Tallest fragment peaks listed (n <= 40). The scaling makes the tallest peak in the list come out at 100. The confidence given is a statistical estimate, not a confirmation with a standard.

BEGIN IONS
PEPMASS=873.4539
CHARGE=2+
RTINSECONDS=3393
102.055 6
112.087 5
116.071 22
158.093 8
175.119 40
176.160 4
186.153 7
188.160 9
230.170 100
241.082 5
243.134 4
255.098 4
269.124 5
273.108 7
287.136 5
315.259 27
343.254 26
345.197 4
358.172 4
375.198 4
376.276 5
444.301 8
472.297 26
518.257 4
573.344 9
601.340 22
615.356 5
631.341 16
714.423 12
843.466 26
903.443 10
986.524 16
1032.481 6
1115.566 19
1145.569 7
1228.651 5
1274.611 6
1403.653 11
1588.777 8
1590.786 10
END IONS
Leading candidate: [+229.1629]-IEELEE[+14.0157]EIE[+14.0157]AER
ID confidence: 0.45
Could also be: [+229.1629]-IEELEE[+14.0157]ELE[+14.0157]AER (0.45)
Precursor neutral mass: 1744.893 Da
Fragment assignments for the first candidate: 102.055 (imm. E) | 112.087 (imm. R-NH3) | 158.093 (y1-NH3) | 175.119 (y1) | 230.170 (intact tag) | 243.134 (internal-EL) | 255.098 (internal-EE[+14.0157]-H2O) | 273.108 (internal-EE[+14.0157]) | 287.136 (y2-NH3) | 315.259 (a1) | 343.254 (b1) | 358.172 (y3-NH3) | 375.198 (y3) | 444.301 (a2) | 472.297 (b2) | 518.257 (y4) | 573.344 (a3) | 601.340 (b3) | 631.341 (y5) | 714.423 (b4) | 843.466 (b5) | 903.443 (y7) | 986.524 (b6) | 1032.481 (y8) | 1115.566 (b7) | 1145.569 (y9) | 1228.651 (b8) | 1274.611 (y10) | 1403.653 (y11)

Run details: Sample from Mus musculus. Conditions of this sample: strain: C57BL/6 background; material: tibialis anterior muscle; health: mixed: healthy and Duchenne muscular dystrophy models; time: 80 weeks of age; multiplexed genotypes: wild type, mdx, mdx52 (3 mice each); fraction: IEF fraction 17. The digestion used trypsin. Instrument: Q Exactive; fragmentation: HCD.